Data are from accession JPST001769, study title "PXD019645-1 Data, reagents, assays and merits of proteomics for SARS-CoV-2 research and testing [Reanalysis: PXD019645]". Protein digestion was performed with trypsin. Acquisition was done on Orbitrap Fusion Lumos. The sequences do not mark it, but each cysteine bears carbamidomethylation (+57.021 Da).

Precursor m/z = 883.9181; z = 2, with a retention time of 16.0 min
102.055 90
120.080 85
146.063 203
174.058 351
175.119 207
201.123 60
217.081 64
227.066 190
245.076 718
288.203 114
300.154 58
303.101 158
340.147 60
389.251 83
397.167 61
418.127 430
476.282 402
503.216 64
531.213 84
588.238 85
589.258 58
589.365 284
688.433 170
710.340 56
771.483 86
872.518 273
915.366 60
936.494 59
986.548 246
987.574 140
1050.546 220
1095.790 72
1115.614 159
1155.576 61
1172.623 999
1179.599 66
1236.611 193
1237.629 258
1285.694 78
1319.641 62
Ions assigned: 175.119 (y1); 288.203 (y2); 389.251 (y3); 476.282 (y4); 589.365 (y5); 688.433 (y6); 1050.546 (y9); 1179.599 (y10); 1236.611 (y11); 174.058 (b1); 303.101 (b2); 418.127 (b3); 531.213 (b4); 588.238 (b5); 872.518 (y8-CH4SO); 1172.623 (y11-CH4SO); 146.063 (a1); 503.216 (a4); 201.123 (internal LS); 217.081 (internal ED-CO); 227.066 (internal ED-H2O); 245.076 (internal ED); 300.154 (internal LGE); 102.055 (Imm-E)
Proposed peptides:
- [Acetyl]-MEDLGENTM[Oxidation]VLSTLR: very strong
Mods: acetylation on the N-terminus and oxidation on M9; Elemental formula: C72H123N19O28S2; Calculated mass: 1765.8226 Da; Cleavages seen: 12 of 14; Observed mass: 1765.822 Da; Stretches of unproven order: N7-M9